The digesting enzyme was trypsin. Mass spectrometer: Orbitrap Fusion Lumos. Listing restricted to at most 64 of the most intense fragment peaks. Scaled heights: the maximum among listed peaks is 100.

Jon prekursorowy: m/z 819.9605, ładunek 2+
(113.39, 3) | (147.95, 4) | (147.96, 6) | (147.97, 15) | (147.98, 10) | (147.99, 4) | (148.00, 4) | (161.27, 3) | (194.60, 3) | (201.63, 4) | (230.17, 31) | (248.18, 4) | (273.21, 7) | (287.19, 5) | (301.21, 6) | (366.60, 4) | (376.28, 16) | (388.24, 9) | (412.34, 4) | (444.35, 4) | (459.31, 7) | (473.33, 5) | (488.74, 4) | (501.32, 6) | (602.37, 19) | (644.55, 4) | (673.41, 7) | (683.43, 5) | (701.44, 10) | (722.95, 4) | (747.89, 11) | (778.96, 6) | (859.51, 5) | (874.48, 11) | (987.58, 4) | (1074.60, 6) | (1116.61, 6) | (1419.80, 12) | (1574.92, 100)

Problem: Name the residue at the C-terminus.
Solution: Lysine [K].

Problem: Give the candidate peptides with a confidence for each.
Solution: [+229.1629]-GTITVSAQEM[+15.9949]K[+229.1629]
Match confidence: 0.99
Runners-up: nothing close

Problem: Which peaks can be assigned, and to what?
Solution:
376.28	y1
287.19	b1
388.24	b2
501.32	b3
602.37	b4
701.44	b5
859.51	b7
1116.61	b9
459.31	y2-CH4SO
874.48	y6-CH4SO
1074.60	y8-CH4SO
683.43	b5-H2O
473.33	a3
230.17	cleaved tag

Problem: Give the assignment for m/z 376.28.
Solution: The peak at m/z 376.28 comes from y1, that is, the last residue (K), charge 1+.

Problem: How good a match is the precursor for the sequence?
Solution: m/z calculated: 819.9605. Resulting error: 0.0 ppm.